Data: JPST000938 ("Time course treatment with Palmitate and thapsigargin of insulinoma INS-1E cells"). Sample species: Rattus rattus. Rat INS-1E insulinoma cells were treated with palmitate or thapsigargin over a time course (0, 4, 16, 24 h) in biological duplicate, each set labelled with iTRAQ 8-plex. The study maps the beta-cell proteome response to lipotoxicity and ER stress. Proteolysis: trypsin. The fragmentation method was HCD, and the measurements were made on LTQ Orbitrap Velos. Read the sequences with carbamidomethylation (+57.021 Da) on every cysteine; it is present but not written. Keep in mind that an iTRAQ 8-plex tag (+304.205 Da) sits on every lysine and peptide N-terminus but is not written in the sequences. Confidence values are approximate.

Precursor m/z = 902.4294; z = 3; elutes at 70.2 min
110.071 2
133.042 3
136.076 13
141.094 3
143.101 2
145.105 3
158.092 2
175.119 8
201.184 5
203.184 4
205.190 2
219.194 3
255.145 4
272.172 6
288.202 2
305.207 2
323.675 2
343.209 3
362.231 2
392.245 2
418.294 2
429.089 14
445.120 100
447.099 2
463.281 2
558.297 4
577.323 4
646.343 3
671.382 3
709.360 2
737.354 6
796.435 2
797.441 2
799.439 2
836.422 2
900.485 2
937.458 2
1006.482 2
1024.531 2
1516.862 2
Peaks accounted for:
- imm(C(cam)), 133.042
- imm(Y), 136.076
- y1-NH3, 158.092
- y1, 175.119
- y2-NH3, 255.145
- y2, 272.172
- intact tag, 305.207
- y3, 343.209
- b1, 362.231
- b2, 463.281
- y5, 558.297
- b3, 577.323
- y6, 671.382
- a4, 709.360
- b4, 737.354
- y7, 799.439
- b5, 836.422
- y8, 900.485
- b6, 937.458
- b7-H2O, 1006.482
ID: GTNCVTSYLTDCETQLSQAPR (near certain, 99%)
Calculated monoisotopic mass: 2704.2739 Da | Error: -2.8 ppm | Bonds covered: 13 of 20 | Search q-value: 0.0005